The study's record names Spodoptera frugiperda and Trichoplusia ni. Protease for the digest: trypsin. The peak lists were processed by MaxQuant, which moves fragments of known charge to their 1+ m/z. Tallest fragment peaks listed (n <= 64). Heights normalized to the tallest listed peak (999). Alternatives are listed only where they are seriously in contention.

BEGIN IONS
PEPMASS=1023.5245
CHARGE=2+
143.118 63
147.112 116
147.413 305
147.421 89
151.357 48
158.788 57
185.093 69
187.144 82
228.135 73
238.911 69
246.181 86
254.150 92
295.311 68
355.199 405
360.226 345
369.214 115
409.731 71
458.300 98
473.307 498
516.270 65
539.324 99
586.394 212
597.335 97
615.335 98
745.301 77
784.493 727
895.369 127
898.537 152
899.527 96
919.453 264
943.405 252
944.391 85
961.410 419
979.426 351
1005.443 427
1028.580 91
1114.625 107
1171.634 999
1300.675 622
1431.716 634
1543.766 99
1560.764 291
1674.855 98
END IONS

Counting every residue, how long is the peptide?
19 residues.

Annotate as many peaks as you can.
147.112 [y1] | 246.181 [y2] | 360.226 [y3] | 473.307 [y4] | 586.394 [y5] | 784.493 [y7] | 898.537 [y8] | 1171.634 [y11] | 1300.675 [y12] | 1431.716 [y13] | 1560.764 [y14] | 615.335 [b6] | 254.150 [b3-H2O] | 355.199 [b4-H2O] | 143.118 [a2] | 228.135 [int(LN)]

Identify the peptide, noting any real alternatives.
VATTLEMEGSENPTLLNVK [firm]

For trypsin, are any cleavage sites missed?
No site was missed.

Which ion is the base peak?
The ion at m/z 1171.634 is y11, corresponding to the last 11 residues (GSENPTLLNVK), charge 1+.

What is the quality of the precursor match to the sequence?
By calculation the m/z is 1023.5248, which means an error of -0.3 ppm.